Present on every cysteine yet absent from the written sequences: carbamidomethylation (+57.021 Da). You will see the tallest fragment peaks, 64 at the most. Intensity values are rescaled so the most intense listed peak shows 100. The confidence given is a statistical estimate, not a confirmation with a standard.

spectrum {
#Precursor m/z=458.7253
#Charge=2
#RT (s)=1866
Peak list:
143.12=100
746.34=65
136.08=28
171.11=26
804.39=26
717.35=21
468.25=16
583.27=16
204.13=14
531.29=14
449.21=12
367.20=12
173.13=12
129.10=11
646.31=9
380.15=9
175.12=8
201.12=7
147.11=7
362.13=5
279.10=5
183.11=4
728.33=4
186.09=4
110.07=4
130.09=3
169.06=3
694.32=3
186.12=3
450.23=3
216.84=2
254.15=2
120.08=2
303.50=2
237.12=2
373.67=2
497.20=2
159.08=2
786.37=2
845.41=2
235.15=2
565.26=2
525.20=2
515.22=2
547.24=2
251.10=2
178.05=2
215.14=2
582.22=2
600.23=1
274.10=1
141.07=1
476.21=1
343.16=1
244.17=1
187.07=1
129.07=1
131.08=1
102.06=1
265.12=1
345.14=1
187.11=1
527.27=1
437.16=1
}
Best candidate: AVYDTYGK (high)
Modifications: none
Formula: C42H61N9O14
Calculated monoisotopic mass: 915.4338 Da
Precursor error: +2.5 ppm
Intensity explained: 69%
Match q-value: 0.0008
Protein match: Oligopeptidase F (pepF, A0ABT6TJ53)
Precursor neutral mass: 915.436 Da
Stretches of unproven order: none
Fragment assignments: a2 143.12, y6 746.34, Imm-Y 136.08, b2 171.11, y4 468.25, y5 583.27, y2 204.13, b4 449.21, y3 367.20, y1-H2O 129.10, internal-YDT 380.15, y1 147.11, internal-YDT-H2O 362.13, internal-YD 279.10, y6-H2O 728.33, y1-NH3 130.09, y2-H2O 186.12, y4-H2O 450.23, internal-TY-CO 237.12, y6^2+ 373.67, y7 845.41, y5-H2O 565.26, internal-YD-CO 251.10, internal-TY 265.12, y2-NH3 187.11, internal-DTYG 437.16

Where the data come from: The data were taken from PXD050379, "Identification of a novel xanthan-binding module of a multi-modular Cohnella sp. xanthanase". The sample analysed here came from Cohnella sp. The sample: strain: 56 VKM B-36720; genome: JAZDQE000000000; material: culture supernatant (secretome); extract: in-gel tryptic digest. Digested with trypsin. The spectra come from Q Exactive HF, and fragmentation was by HCD.